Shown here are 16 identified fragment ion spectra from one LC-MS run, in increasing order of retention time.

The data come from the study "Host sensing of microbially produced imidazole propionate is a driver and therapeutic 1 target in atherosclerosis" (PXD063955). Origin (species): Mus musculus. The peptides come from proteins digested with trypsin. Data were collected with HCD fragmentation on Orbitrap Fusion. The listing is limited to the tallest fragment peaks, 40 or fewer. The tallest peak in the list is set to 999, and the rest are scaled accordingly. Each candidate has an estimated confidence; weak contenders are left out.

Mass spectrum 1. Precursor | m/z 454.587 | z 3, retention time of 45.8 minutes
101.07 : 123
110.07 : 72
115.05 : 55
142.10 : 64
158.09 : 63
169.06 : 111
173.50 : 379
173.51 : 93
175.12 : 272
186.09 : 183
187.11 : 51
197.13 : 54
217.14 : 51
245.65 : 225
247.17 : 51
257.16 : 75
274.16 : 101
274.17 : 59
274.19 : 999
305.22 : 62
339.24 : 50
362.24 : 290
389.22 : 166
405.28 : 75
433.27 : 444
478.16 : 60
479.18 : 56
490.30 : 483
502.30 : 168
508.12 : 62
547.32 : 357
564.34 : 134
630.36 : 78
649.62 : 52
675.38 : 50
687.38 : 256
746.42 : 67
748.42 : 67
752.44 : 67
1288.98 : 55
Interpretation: [+304.2071]-GAGGQGQLDVR
Confidence: firm, 99%
Peak identities: 175.12 -> y_1; 274.19 -> y_2; 389.22 -> y_3; 502.30 -> y_4; 630.36 -> y_5; 687.38 -> y_6; 362.24 -> b_1; 433.27 -> b_2; 490.30 -> b_3; 547.32 -> b_4; 675.38 -> b_5; 158.09 -> y_1-NH3; 257.16 -> y_2-NH3; 405.28 -> a_2; 115.05 -> int. GG; 186.09 -> int. GQ; 101.07 -> Q immonium; 305.22 -> whole tag

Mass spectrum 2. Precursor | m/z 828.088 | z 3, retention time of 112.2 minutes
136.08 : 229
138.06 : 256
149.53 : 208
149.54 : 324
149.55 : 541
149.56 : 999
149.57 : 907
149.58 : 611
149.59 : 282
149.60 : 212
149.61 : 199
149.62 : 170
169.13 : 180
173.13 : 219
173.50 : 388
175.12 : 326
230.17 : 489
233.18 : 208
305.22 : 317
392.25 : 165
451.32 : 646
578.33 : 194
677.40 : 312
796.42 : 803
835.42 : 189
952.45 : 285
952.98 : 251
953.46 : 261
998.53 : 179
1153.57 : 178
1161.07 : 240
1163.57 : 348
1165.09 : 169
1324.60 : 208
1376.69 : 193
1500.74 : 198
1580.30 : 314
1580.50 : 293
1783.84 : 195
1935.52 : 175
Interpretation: [+304.2071]-SWVC[+57.0215]DGEADC[+57.0215]K[+304.2071]DK[+304.2071]
Confidence: firm, 99%
Peak identities: 451.32 -> y_1; 952.98 -> y_11(2+); 392.25 -> b_1; 578.33 -> b_2; 677.40 -> b_3; 1324.60 -> b_9; 305.22 -> whole tag

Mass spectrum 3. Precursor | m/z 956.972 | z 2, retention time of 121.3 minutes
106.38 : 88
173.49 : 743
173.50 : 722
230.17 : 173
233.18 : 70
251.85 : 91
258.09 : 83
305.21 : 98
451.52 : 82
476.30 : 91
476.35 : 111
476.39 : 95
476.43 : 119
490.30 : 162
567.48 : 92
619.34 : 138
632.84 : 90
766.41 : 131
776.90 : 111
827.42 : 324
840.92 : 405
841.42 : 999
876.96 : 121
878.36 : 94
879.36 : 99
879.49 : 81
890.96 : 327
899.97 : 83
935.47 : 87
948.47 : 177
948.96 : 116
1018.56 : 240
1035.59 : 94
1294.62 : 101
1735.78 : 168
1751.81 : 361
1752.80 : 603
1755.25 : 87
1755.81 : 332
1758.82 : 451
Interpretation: [+304.2071]-GQEFLRPC[+57.0215]GTTEVD
Confidence: good, 90%
Peak identities: 878.36 -> y_8; 1294.62 -> y_11; 490.30 -> b_2; 619.34 -> b_3; 766.41 -> b_4; 879.49 -> b_5; 1035.59 -> b_6; 840.92 -> b_12(2+); 1018.56 -> b_6-NH3; 948.47 -> p-NH3(2+); 305.21 -> whole tag; 879.36 -> y_8 M+1

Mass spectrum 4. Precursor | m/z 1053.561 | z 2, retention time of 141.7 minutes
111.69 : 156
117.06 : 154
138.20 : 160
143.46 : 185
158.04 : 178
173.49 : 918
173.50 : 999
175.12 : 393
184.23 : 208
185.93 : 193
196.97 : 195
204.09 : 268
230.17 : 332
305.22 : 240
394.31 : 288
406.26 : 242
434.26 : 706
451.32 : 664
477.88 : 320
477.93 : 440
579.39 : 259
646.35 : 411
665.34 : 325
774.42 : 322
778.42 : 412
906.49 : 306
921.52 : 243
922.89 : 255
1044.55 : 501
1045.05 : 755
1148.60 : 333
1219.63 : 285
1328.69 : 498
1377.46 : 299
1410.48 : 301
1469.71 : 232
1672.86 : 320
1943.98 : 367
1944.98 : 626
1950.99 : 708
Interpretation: [+304.2071]-EGSSLQNQALQTLQER
Confidence: firm, 99%
Peak identities: 175.12 -> y_1; 646.35 -> y_5; 774.42 -> y_6; 1328.69 -> y_11; 1672.86 -> y_15; 434.26 -> b_1; 665.34 -> b_4; 778.42 -> b_5; 906.49 -> b_6; 1148.60 -> b_8; 1219.63 -> b_9; 406.26 -> a_1; 1044.55 -> p-H2O(2+); 1045.05 -> p-NH3(2+); 305.22 -> whole tag

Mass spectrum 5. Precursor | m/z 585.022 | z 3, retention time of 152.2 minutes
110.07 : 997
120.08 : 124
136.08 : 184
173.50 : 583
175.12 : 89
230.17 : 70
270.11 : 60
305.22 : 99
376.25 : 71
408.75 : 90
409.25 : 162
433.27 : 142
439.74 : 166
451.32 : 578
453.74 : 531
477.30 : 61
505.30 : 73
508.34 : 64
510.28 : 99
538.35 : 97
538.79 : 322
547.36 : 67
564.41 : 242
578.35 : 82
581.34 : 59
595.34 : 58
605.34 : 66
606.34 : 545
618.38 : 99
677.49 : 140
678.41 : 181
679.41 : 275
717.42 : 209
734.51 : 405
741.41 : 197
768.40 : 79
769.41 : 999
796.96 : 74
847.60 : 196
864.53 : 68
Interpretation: [+304.2071]-ATEYHLGLLK[+304.2071]
Confidence: firm, 99%
Peak identities: 451.32 -> y_1; 564.41 -> y_2; 677.49 -> y_3; 734.51 -> y_4; 847.60 -> y_5; 376.25 -> b_1; 477.30 -> b_2; 606.34 -> b_3; 769.41 -> b_4; 453.74 -> b_5(2+); 510.28 -> b_6(2+); 538.79 -> b_7(2+); 595.34 -> b_8(2+); 578.35 -> a_3; 741.41 -> a_4; 110.07 -> H immonium; 136.08 -> Y immonium; 305.22 -> whole tag

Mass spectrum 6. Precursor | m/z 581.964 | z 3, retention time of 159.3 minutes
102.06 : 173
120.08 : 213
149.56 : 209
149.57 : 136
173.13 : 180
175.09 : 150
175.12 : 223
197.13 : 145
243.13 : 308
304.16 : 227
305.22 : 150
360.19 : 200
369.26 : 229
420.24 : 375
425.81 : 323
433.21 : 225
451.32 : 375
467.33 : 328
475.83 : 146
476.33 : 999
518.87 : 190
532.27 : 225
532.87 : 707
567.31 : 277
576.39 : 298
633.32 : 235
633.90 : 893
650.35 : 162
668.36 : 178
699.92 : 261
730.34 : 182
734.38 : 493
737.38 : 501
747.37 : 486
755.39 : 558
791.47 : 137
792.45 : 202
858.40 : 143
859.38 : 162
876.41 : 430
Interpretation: [+304.2071]-DFTSLENTVEER
Confidence: firm, 99%
Peak identities: 175.12 -> y_1; 304.16 -> y_2; 433.21 -> y_3; 532.27 -> y_4; 633.32 -> y_5; 747.37 -> y_6; 876.41 -> y_7; 420.24 -> b_1; 567.31 -> b_2; 668.36 -> b_3; 755.39 -> b_4; 730.34 -> y_6-NH3; 858.40 -> y_7-H2O; 859.38 -> y_7-NH3; 650.35 -> b_3-H2O; 737.38 -> b_4-H2O; 102.06 -> E immonium; 120.08 -> F immonium; 305.22 -> whole tag

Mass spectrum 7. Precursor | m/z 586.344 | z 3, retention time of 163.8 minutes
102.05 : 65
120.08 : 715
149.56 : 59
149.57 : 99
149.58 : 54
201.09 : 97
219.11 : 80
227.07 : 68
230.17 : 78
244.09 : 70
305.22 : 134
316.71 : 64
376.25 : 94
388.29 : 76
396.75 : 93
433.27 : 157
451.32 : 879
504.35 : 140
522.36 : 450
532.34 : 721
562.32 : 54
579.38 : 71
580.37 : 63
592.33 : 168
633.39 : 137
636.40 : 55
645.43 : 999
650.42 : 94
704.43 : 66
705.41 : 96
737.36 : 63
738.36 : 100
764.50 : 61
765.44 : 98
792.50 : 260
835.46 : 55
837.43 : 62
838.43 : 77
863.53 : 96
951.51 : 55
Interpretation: [+304.2071]-AGVLFAEDQAK[+304.2071]
Confidence: firm, 99%
Peak identities: 451.32 -> y_1; 522.36 -> y_2; 650.42 -> y_3; 765.44 -> y_4; 376.25 -> b_1; 433.27 -> b_2; 532.34 -> b_3; 645.43 -> b_4; 792.50 -> b_5; 863.53 -> b_6; 633.39 -> y_3-NH3; 504.35 -> a_3; 764.50 -> a_5; 201.09 -> int. AE; 219.11 -> int. FA; 244.09 -> int. DQ; 102.05 -> E immonium; 120.08 -> F immonium; 305.22 -> whole tag

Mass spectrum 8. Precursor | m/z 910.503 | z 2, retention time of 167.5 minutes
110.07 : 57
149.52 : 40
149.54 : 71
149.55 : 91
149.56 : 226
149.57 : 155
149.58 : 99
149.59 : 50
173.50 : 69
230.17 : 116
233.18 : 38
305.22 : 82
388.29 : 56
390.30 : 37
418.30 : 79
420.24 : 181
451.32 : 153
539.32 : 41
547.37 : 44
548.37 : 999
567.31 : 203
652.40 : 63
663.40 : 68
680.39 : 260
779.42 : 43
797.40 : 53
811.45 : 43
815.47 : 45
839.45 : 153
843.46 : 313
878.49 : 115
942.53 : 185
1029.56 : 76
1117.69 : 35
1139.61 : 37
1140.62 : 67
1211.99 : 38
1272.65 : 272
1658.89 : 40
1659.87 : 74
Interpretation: [+304.2071]-DFIYVSQDPK[+304.2071]
Confidence: good, 90%
Peak identities: 451.32 -> y_1; 548.37 -> y_2; 663.40 -> y_3; 878.49 -> y_5; 1140.62 -> y_7; 420.24 -> b_1; 567.31 -> b_2; 680.39 -> b_3; 843.46 -> b_4; 942.53 -> b_5; 1029.56 -> b_6; 1272.65 -> b_8; 1139.61 -> b_7-H2O; 539.32 -> a_2; 652.40 -> a_3; 815.47 -> a_4; 305.22 -> whole tag

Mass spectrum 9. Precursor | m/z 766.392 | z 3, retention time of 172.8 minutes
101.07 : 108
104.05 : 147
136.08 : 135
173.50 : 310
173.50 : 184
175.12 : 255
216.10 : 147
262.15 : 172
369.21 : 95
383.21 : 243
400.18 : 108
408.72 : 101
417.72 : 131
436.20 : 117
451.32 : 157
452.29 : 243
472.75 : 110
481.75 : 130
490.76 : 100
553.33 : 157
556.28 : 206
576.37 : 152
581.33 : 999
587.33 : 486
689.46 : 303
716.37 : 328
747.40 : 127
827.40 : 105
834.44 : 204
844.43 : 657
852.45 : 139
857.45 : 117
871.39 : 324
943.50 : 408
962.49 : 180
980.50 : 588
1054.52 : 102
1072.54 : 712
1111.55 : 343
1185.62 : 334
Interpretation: [+304.2071]-FEPSSQMIEVQEGQNLR picked at isotope +1
Confidence: good, 90%
Peak identities: 175.12 -> y_1; 587.33 -> y_5; 716.37 -> y_6; 844.43 -> y_7; 943.50 -> y_8; 1072.54 -> y_9; 1185.62 -> y_10; 452.29 -> b_1; 581.33 -> b_2; 852.45 -> b_5; 980.50 -> b_6; 1111.55 -> b_7; 827.40 -> y_7-NH3; 1054.52 -> y_9-H2O; 747.40 -> b_4-H2O; 834.44 -> b_5-H2O; 962.49 -> b_6-H2O; 553.33 -> a_2; 216.10 -> int. SQ; 400.18 -> int. PSSQ; 101.07 -> Q immonium; 104.05 -> M immonium

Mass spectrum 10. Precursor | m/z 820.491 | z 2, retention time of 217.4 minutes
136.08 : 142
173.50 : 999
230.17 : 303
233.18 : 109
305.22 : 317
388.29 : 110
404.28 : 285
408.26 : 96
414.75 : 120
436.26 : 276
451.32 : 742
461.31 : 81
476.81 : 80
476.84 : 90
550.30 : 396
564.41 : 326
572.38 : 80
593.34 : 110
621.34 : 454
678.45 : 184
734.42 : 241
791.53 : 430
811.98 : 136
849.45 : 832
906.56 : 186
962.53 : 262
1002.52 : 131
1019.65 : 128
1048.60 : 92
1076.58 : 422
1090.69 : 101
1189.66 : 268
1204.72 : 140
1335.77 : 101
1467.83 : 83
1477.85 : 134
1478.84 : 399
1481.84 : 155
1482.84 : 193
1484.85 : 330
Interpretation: [+304.2071]-MNALDLNLK[+304.2071]
Confidence: firm, 99%
Peak identities: 451.32 -> y_1; 564.41 -> y_2; 678.45 -> y_3; 791.53 -> y_4; 906.56 -> y_5; 1019.65 -> y_6; 1090.69 -> y_7; 1204.72 -> y_8; 436.26 -> b_1; 550.30 -> b_2; 621.34 -> b_3; 734.42 -> b_4; 849.45 -> b_5; 962.53 -> b_6; 1076.58 -> b_7; 1189.66 -> b_8; 408.26 -> a_1; 593.34 -> a_3; 811.98 -> p-NH3(2+); 305.22 -> whole tag

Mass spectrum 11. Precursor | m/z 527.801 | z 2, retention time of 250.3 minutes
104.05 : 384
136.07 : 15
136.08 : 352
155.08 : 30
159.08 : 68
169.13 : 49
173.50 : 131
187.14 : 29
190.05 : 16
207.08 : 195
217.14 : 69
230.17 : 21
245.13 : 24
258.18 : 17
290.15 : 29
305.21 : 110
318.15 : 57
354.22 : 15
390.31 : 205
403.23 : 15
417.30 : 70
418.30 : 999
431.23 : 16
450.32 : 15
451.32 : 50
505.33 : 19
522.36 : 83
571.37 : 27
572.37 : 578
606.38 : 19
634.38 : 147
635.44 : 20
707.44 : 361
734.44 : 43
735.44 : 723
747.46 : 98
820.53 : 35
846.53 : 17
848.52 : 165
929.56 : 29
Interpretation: [+304.2071]-LPGYLMG
Confidence: good, 90%
Peak identities: 207.08 -> y_2; 418.30 -> b_1; 572.37 -> b_3; 735.44 -> b_4; 848.52 -> b_5; 390.31 -> a_1; 707.44 -> a_4; 820.53 -> a_5; 155.08 -> int. PG; 217.14 -> int. LM-CO; 245.13 -> int. LM; 318.15 -> int. PGY; 431.23 -> int. PGYL; 104.05 -> M immonium; 136.08 -> Y immonium; 305.21 -> whole tag
Probably co-isolated: [+304.2071]-LSEIVTLAK[+304.2071] (3+), giving 451.32 -> y_1; 505.33 -> b_2; 522.36 -> y_2; 634.38 -> b_3; 635.44 -> y_3; 747.46 -> b_4; 846.53 -> b_5

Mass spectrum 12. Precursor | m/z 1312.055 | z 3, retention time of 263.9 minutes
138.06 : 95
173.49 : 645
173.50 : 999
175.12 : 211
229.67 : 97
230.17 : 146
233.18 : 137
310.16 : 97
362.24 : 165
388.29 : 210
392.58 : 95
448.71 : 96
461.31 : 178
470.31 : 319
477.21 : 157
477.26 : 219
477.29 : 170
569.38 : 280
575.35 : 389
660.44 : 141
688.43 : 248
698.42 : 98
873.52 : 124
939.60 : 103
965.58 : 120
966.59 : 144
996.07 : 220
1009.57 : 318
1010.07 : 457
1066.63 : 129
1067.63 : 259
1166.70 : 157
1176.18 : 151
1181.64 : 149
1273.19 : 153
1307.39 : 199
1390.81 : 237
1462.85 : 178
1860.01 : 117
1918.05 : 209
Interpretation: [+304.2071]-GVNIGGAGSYIYEK[+304.2071]PQTEAPQVTGPIEVPVVR
Confidence: good, 90%
Peak identities: 175.12 -> y_1; 470.31 -> y_4; 569.38 -> y_5; 698.42 -> y_6; 965.58 -> y_9; 1066.63 -> y_10; 1390.81 -> y_13; 362.24 -> b_1; 461.31 -> b_2; 575.35 -> b_3; 688.43 -> b_4; 873.52 -> b_7; 1009.57 -> b_14(2+); 660.44 -> a_4; 966.59 -> y_9 M+1; 1010.07 -> b_14(2+) M+1

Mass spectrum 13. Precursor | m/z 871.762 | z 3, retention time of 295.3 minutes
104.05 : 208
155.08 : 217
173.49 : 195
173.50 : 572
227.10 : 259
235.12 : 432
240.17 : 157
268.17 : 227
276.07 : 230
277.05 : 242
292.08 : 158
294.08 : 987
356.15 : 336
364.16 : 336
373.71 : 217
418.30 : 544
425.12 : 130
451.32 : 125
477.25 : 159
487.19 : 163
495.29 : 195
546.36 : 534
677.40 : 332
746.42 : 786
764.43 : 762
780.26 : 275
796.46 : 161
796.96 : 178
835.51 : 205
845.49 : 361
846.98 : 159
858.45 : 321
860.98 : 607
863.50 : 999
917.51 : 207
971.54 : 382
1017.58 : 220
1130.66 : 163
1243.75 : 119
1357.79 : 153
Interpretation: [+304.2071]-LQMSVPGILNPHEIPEEMC[+57.0215]D
Confidence: firm, 99%
Peak identities: 294.08 -> y_2; 425.12 -> y_3; 780.26 -> y_6; 418.30 -> b_1; 546.36 -> b_2; 677.40 -> b_3; 764.43 -> b_4; 863.50 -> b_5; 1017.58 -> b_7; 1130.66 -> b_8; 1243.75 -> b_9; 1357.79 -> b_10; 796.46 -> b_12(2+); 860.98 -> b_13(2+); 917.51 -> b_14(2+); 276.07 -> y_2-H2O; 746.42 -> b_4-H2O; 845.49 -> b_5-H2O; 835.51 -> a_5; 155.08 -> int. PG; 227.10 -> int. PE; 235.12 -> int. PH; 268.17 -> int. PGI; 292.08 -> int. MC[+57.0215]; 356.15 -> int. PEE; 364.16 -> int. PHE; 477.25 -> int. PHEI; 487.19 -> int. PEEM; 495.29 -> int. PGILN; 104.05 -> M immonium; 796.96 -> b_12(2+) M+1

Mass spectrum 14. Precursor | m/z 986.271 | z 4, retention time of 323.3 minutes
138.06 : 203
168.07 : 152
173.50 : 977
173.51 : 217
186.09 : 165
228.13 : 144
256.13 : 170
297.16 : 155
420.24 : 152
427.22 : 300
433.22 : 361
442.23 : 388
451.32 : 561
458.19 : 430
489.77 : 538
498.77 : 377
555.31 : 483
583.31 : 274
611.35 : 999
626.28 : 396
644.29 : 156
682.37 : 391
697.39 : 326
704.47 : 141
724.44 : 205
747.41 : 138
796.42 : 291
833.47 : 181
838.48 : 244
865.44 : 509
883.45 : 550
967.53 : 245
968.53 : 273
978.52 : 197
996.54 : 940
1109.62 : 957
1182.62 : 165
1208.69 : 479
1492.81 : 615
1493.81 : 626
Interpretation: [+304.2071]-DYVNSLLVQGGVGSLPGTSDSVPTLDVENIC[+57.0215]K[+304.2071]
Confidence: good, 90%
Peak identities: 451.32 -> y_1; 611.35 -> y_2; 724.44 -> y_3; 838.48 -> y_4; 967.53 -> y_5; 1492.81 -> y_10; 420.24 -> b_1; 583.31 -> b_2; 682.37 -> b_3; 796.42 -> b_4; 883.45 -> b_5; 996.54 -> b_6; 1109.62 -> b_7; 1208.69 -> b_8; 865.44 -> b_5-H2O; 978.52 -> b_6-H2O; 555.31 -> a_2; 186.09 -> int. QG; 228.13 -> int. VQ; 256.13 -> int. PGT; 427.22 -> int. PTLD; 458.19 -> int. DVEN; 968.53 -> y_5 M+1; 1493.81 -> y_10 M+1

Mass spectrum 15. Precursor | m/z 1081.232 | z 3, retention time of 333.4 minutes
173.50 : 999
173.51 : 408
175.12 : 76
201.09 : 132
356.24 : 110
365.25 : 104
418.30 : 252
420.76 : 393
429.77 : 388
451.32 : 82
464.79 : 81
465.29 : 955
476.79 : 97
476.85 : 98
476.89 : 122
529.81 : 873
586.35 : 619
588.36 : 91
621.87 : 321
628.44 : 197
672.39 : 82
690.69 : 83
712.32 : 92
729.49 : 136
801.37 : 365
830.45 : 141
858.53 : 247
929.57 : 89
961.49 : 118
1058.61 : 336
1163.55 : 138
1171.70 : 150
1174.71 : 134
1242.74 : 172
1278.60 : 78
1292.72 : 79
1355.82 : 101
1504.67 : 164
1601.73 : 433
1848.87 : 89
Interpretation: [+304.2071]-LPLTEAELALIATPPEDSDMASLQQQR
Confidence: good, 90%
Peak identities: 175.12 -> y_1; 672.39 -> y_5; 830.45 -> y_7; 961.49 -> y_8; 1163.55 -> y_10; 1278.60 -> y_11; 1504.67 -> y_13; 1601.73 -> y_14; 801.37 -> y_14(2+); 418.30 -> b_1; 628.44 -> b_3; 729.49 -> b_4; 858.53 -> b_5; 929.57 -> b_6; 1058.61 -> b_7; 1171.70 -> b_8; 1242.74 -> b_9; 1355.82 -> b_10

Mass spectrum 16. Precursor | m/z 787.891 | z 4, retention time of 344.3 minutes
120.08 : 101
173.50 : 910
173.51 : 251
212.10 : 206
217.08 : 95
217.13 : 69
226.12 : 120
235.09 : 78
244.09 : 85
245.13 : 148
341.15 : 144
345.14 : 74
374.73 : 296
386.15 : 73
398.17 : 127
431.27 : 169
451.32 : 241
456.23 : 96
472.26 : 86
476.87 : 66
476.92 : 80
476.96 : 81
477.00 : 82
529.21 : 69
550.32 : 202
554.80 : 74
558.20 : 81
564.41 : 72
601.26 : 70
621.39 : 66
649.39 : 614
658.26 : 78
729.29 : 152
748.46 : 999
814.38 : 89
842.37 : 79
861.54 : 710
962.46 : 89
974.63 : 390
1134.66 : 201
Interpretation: [+304.2071]-GTSVVLIC[+57.0215]PQDGMEAIPNPFVQQQDT
Confidence: good, 90%
Peak identities: 235.09 -> y_2; 962.46 -> y_8; 550.32 -> b_3; 649.39 -> b_4; 748.46 -> b_5; 861.54 -> b_6; 974.63 -> b_7; 1134.66 -> b_8; 217.08 -> y_2-H2O; 345.14 -> y_3-H2O; 601.26 -> y_5-H2O; 621.39 -> a_4; 212.10 -> int. PN; 217.13 -> int. PF-CO; 226.12 -> int. PQ; 244.09 -> int. QD; 245.13 -> int. PF; 341.15 -> int. PQD; 386.15 -> int. C[+57.0215]PQ; 398.17 -> int. PQDG; 456.23 -> int. PNPF; 472.26 -> int. PFVQ; 529.21 -> int. PQDGM; 658.26 -> int. PQDGME; 120.08 -> F immonium